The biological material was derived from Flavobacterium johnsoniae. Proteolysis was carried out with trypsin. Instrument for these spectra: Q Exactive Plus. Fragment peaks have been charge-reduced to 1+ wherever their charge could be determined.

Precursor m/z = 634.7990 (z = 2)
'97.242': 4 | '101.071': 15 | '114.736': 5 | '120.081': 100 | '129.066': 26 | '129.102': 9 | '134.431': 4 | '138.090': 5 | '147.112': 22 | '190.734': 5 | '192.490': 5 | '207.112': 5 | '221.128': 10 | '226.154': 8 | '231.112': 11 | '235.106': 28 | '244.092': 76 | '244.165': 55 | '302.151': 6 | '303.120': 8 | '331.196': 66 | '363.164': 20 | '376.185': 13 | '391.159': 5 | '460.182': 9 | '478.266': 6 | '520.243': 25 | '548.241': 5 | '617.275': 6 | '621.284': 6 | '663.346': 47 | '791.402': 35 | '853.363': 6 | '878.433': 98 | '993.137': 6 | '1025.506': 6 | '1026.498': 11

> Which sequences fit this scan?
AGDFSQNAFSPK
Match probability: 99%

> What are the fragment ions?
120.081 immonium F; 878.433 y8; 244.092 b3; 331.196 y3; 244.165 y2; 663.346 y6; 791.402 y7; 235.106 int FS; 129.066 b2; 147.112 y1; 363.164 a4; 101.071 a2; 460.182 b5-H2O; 129.102 y1-H2O; 226.154 y2-H2O; 1025.506 y9; 478.266 y4; 391.159 b4; 207.112 int FS-CO

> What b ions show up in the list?
b2, b3 and b4.

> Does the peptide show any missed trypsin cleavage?
Missed cleavages: none.

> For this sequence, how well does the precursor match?
Taking 634.7989 as the calculated m/z, the error equals +0.1 ppm.